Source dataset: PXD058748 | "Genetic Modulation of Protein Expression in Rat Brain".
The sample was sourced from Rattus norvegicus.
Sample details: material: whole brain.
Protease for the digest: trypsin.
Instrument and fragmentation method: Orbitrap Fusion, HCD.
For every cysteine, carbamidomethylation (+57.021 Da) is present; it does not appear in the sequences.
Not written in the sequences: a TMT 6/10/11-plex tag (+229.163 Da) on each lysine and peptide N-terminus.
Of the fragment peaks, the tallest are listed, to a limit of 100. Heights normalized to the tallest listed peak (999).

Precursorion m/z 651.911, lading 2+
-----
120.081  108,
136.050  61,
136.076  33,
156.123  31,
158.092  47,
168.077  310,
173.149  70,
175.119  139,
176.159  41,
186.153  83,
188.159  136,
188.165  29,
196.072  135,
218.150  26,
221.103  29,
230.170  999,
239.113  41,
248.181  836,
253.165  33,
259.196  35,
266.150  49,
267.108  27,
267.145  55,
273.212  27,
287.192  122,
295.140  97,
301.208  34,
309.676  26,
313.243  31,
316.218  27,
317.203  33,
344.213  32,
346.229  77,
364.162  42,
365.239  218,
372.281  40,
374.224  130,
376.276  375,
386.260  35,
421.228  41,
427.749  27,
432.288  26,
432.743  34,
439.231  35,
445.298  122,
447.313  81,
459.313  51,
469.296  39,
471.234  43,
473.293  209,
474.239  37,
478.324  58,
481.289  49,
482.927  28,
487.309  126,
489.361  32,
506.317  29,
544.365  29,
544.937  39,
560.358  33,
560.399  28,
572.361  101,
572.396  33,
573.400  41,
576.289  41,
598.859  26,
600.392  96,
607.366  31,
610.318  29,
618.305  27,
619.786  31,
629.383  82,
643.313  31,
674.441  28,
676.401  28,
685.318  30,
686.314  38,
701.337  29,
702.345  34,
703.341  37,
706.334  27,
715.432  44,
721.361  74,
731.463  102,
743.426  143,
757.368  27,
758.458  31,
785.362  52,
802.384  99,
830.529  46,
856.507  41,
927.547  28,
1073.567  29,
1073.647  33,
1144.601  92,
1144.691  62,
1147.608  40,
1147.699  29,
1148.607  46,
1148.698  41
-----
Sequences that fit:
1. GSVVGNLAK [confident]
Mods: only the fixed ones
Calculated monoisotopic mass: 1301.8073 Da
Backbone bonds with an ion: 8 of 8
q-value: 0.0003
Order taken from the database: none
Marked peaks: 376.276: y1 | 447.313: y2 | 560.399: y3 | 674.441: y4 | 731.463: y5 | 830.529: y6 | 287.192: b1 | 374.224: b2 | 473.293: b3 | 572.361: b4 | 629.383: b5 | 743.426: b6 | 856.507: b7 | 927.547: b8 | 259.196: a1 | 346.229: a2 | 445.298: a3 | 544.365: a4 | 715.432: a6 | 230.170: whole tag